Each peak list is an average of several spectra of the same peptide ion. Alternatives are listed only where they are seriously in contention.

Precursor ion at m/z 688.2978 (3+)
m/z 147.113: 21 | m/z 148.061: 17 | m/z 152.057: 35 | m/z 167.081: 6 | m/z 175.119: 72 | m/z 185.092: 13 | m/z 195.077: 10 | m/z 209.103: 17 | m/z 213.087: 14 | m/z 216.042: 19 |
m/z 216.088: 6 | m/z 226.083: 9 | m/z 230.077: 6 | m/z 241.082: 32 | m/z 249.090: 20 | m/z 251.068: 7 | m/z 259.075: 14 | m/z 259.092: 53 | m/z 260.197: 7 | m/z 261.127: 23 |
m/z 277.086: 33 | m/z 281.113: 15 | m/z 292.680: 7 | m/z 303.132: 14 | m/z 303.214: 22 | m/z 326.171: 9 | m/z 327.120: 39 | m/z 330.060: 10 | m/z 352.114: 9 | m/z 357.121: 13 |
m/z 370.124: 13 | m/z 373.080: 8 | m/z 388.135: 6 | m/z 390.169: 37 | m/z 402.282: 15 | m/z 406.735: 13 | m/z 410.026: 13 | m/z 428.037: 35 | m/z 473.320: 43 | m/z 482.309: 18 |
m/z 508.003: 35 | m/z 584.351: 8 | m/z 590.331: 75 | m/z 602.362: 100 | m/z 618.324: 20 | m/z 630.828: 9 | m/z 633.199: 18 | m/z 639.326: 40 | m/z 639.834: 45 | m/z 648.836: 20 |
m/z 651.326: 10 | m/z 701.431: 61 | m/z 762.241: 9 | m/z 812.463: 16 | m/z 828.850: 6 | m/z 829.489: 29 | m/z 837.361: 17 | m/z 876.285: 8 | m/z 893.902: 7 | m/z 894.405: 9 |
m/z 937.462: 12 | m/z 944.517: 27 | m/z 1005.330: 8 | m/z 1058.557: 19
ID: M(ox)EIY(ph)ENENDQVEAVKR
Match confidence: 99%
Share of listed intensity explained: 51%
Cleavages seen: 14 of 15
Protein match: Ancillary SecYEG translocon subunit (yfgM, P76576)
Location: 1-16
Protein's organism: Escherichia coli
Stretches of unproven order: M1-E2
Annotated peaks: [(175.119, "y1"), (213.087, "b2-CH4SO"), (216.042, "Imm-Y(ph)"), (230.077, "int. ND"), (249.090, "a2"), (259.075, "b2-H2O"), (277.086, "b2"), (292.680, "y5-H2O^2+"), (303.214, "y2"), (326.171, "b3-CH4SO"), (357.121, "int. IY(ph)"), (373.080, "int. Y(ph)E"), (390.169, "b3"), (402.282, "y3"), (406.735, "y7-NH3^2+"), (473.320, "y4"), (584.351, "y5-H2O"), (602.362, "y5"), (633.199, "b4"), (651.326, "y11^2+"), (701.431, "y6"), (762.241, "b5"), (812.463, "y7-NH3"), (828.850, "y13-NH3^2+"), (829.489, "y7"), (837.361, "y13^2+"), (876.285, "b6"), (893.902, "y14^2+"), (894.405, "y14^2+ M+1"), (944.517, "y8"), (1005.330, "b7"), (1058.557, "y9")]

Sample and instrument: Organism(s): Escherichia coli. These are HCD spectra.